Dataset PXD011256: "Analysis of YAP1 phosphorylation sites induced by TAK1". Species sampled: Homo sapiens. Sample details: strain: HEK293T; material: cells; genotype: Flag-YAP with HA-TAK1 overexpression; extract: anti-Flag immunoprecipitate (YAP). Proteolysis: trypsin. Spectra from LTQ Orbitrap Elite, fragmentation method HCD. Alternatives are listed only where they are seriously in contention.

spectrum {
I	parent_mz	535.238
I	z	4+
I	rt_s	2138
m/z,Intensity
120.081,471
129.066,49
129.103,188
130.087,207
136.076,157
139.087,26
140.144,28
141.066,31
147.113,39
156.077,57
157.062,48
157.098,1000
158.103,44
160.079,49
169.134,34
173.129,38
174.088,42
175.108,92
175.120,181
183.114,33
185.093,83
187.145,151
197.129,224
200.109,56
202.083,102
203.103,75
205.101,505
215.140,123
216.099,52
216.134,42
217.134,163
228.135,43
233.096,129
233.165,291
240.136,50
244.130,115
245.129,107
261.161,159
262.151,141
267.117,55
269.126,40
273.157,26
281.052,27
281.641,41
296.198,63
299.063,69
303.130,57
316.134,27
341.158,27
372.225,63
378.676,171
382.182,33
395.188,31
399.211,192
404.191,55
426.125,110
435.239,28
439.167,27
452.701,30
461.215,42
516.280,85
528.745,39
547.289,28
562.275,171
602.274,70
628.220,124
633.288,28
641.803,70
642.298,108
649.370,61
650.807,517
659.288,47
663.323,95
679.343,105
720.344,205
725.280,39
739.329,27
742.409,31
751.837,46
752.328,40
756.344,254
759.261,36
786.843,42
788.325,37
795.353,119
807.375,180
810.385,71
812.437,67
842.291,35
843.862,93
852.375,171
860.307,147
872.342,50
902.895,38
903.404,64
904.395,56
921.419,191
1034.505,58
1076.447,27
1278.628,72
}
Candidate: TMTTNSSDPFLNSGTYHSR, carrying a sodium ion in place of a proton (+21.982 Da) at an undetermined site
How sure: high, 90%
Fragment ions: 205.101: a2; 120.081: immonium F; 720.344: y6; 399.211: y3; 921.419: y8; 175.120: y1; 807.375: y7; 852.375: y15++; 562.275: y4; 136.076: immonium Y; 860.307: b8; 262.151: y2; 233.096: b2; 795.353: y14++; 426.125: NSSD[Cation:Na] internal; 663.323: y5; 843.862: y15-NH3++; 1278.628: y11; 602.274: y16+++; 903.404: y8-H2O; 1034.505: y9; 303.130: TNS internal; 904.395: y8-NH3; 200.109: y3++; 404.191: y7++; 751.837: y13++; 786.843: y14-NH3++; 461.215: y8++; 281.641: y4++; 902.895: y16++; 842.291: b8-H2O; 382.182: y3-NH3; 395.188: y7-H2O++; 452.701: y8-NH3++; 316.134: b3-H2O